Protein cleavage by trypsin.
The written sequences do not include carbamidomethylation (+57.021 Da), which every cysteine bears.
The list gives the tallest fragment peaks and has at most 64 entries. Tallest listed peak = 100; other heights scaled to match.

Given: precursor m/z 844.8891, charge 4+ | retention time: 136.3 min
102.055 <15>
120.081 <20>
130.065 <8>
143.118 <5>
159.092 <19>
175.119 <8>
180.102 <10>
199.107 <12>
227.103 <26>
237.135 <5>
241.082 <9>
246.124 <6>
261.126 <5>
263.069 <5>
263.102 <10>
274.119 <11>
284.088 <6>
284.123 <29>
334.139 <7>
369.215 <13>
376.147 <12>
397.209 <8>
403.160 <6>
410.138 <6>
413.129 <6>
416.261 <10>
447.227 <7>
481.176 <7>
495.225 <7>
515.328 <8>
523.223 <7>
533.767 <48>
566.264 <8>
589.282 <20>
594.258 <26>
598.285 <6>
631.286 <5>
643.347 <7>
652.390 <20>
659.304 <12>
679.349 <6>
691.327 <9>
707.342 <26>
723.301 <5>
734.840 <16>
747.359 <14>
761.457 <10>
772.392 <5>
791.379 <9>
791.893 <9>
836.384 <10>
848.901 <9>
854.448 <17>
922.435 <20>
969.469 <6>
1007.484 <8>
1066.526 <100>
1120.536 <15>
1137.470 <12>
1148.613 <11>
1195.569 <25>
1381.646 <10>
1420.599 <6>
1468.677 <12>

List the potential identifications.
1. LM[+15.9949]DFAIEEGDPEGIFDLSWEPDSDHVQLR	99%

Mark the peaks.
y(9) (1066.526) | y(9)²⁺ (533.767) | internal PEG (284.123) | internal PE (227.103) | b(5) (594.258) | b(6) (707.342) | y(10) (1195.569) | y(10)-H2O²⁺ (589.282) | y(5) (652.390) | y(15)²⁺ (922.435) | imm(F) (120.081) | imm(W) (159.092) | y(7) (854.448) | y(12)²⁺ (734.840) | imm(E) (102.055) | y(19)²⁺ (1120.536) | y(19)³⁺ (747.359) | internal PEGIFD (659.304) | y(12) (1468.677) | internal PE-CO (199.107) | b(3) (376.147) | b(10) (1137.470) | internal SW (274.119) | y(11) (1381.646) | y(3) (416.261) | internal DF (263.102) | b(7) (836.384) | y(11)²⁺ (691.327) | y(14)²⁺ (848.901) | y(13)²⁺ (791.379) | y(4) (515.328) | internal PEGI (397.209) | y(14)³⁺ (566.264) | y(1) (175.119) | y(17)²⁺ (1007.484) | internal DFA (334.139) | b(6)-CH4SO (643.347) | b(4) (523.223) | internal M[+15.9949]DFA (481.176) | a(4) (495.225) | internal SWE (403.160) | y(8) (969.469) | a(6) (679.349) | internal M[+15.9949]DF (410.138) | internal SW-CO (246.124) | y(10)²⁺ (598.285) | b(13) (1420.599) | b(7)-CH4SO (772.392) | internal M[+15.9949]D (263.069) | b(2) (261.126) | internal HV (237.135)